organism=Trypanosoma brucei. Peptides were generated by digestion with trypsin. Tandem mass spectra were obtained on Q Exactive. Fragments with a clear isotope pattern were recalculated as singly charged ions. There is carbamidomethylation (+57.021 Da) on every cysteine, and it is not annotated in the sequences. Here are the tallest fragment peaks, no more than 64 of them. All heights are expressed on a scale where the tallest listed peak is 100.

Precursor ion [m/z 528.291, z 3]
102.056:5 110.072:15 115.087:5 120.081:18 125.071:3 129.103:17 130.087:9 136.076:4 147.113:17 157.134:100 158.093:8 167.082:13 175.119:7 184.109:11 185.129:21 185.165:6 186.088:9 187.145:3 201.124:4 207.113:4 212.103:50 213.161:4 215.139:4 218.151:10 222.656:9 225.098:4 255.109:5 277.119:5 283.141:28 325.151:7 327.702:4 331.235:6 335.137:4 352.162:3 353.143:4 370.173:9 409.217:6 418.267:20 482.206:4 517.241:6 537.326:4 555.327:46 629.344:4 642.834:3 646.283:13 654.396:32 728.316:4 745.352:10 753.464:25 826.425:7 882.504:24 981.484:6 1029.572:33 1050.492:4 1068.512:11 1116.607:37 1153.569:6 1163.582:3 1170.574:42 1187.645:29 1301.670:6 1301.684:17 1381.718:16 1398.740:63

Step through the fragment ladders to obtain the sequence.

Precursor neutral mass is 1581.851 Da (m/z 528.291, charge state 3+).

The y ions, taken from the C-terminus, build up from water plus a proton (19.018):
y1 147.113: +128.095 = K
y2 218.151: +71.038 = A
y3 331.235: +113.084 = L/I
y4 418.267: +87.032 = S
y5 555.327: +137.060 = H
y6 654.396: +99.069 = V
y7 753.464: +99.068 = V
y8 882.504: +129.040 = E
y9 1029.572: +147.068 = F
y10 1116.607: +87.035 = S
y11 1187.645: +71.038 = A
y12 1301.684: +114.039 = N
y13 1398.740: +97.056 = P
Last y ion to whole peptide (MH+): 184.12 = perhaps A + L/I (order unknown)

Together the steps give [184.12]PNASFEVVHSLAK, with each open stretch written as its mass. L is written for L/I.

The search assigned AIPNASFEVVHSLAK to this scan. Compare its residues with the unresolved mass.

AI accounts for the 184.12 gap (calc. 184.121).
The whole peptide comes to 1581.851 Da, against 1581.851 measured.

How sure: high
Annotated peaks:
imm(E): 102.056
imm(H): 110.072
imm(F): 120.081
y1-H2O: 129.103
y1-NH3: 130.087
y1: 147.113
a2: 157.134
internal NA-CO: 158.093
internal PN-CO: 184.109
b2: 185.129
internal NA: 186.088
y2-NH3: 201.124
internal PN: 212.103
y2: 218.151
internal HS: 225.098
internal FE: 277.119
internal PNA: 283.141
y6++: 327.702
y3: 331.235
internal PNAS: 370.173
y4: 418.267
internal PNASF: 517.241
y5: 555.327
y12-NH3++: 642.834
internal PNASFE: 646.283
y6: 654.396
y7: 753.464
y8: 882.504
y9: 1029.572
y10: 1116.607
y11: 1187.645
y12: 1301.684
y13-NH3: 1381.718
y13: 1398.740